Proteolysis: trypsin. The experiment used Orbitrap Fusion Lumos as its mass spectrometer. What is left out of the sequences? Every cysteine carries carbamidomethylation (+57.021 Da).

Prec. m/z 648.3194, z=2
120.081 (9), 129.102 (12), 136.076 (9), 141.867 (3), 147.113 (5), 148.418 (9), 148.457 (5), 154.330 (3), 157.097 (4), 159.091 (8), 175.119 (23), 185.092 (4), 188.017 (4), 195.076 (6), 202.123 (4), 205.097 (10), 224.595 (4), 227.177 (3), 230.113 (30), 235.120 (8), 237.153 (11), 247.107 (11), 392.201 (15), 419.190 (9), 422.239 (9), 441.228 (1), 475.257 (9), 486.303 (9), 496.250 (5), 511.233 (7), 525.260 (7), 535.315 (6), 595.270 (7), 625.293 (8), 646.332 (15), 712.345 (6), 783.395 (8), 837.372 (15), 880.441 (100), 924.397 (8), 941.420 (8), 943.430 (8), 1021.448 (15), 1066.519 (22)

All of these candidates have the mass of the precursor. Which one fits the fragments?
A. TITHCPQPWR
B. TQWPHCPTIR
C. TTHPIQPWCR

It's B: TQWPHCPTIR. b and y ions with a match: 1 for A, 8 for B and 1 for C.

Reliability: 99%
Fragment assignments: 159.091: Imm-W, 175.119: y1, 230.113: b2, 235.120: PH internal, 392.201: y6++, 486.303: y4, 525.260: y8-NH3++, 646.332: y5, 783.395: y6, 880.441: y7, 1066.519: y8